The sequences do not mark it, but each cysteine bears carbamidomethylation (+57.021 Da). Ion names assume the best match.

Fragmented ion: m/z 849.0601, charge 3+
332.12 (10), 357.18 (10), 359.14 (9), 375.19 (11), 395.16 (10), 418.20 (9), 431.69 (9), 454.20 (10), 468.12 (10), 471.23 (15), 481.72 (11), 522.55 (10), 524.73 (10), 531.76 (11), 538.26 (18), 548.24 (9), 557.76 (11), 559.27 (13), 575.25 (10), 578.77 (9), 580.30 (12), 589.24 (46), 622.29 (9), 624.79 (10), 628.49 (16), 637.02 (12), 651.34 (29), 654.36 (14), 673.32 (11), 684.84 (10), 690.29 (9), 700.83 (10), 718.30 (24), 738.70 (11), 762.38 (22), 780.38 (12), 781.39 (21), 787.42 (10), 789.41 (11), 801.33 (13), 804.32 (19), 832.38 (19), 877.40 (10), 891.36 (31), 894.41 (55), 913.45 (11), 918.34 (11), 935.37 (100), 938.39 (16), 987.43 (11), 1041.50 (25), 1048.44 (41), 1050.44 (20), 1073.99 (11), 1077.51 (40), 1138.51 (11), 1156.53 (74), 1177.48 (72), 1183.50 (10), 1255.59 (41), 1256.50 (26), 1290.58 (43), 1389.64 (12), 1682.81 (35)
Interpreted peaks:
  375.19 y4
  538.26 y5
  651.34 y6
  780.38 y7
  1041.50 y9
  1156.53 y10
  578.77 y10^2+
  1255.59 y11
  684.84 y12^2+
  471.23 b5
  804.32 b8
  935.37 b9
  1048.44 b10
  1177.48 b11
  1290.58 b12
  1389.64 b13
  762.38 y7-H2O
  877.40 y8-NH3
  1138.51 y10-H2O
  454.20 b5-NH3
  918.34 b9-NH3
Candidates, best first:
#1 LGDNADM(+15.99)AMIELVDFNELYNGGK (probable)
PTMs: oxidation on M7
Chemical formula: C109H169N27O39S2
Calculated mass: 2544.1512 Da
Mass error: +2.8 ppm
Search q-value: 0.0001
From protein: Large ribosomal subunit protein bL17 (rplQ, A5FN14)
Location: 104-126
Precursor neutral mass: 2544.158 Da
Order not fixed by the main ion series: L1-A5, D6-A8, F15-N16, N20-K23

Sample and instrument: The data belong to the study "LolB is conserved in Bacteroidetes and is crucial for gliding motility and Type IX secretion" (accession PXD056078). Sample origin: Flavobacterium johnsoniae. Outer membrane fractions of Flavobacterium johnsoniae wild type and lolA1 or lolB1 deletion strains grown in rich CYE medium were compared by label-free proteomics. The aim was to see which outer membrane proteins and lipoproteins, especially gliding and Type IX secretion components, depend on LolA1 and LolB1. Proteolytic enzyme: trypsin. The mass spectrometer was timsTOF Pro.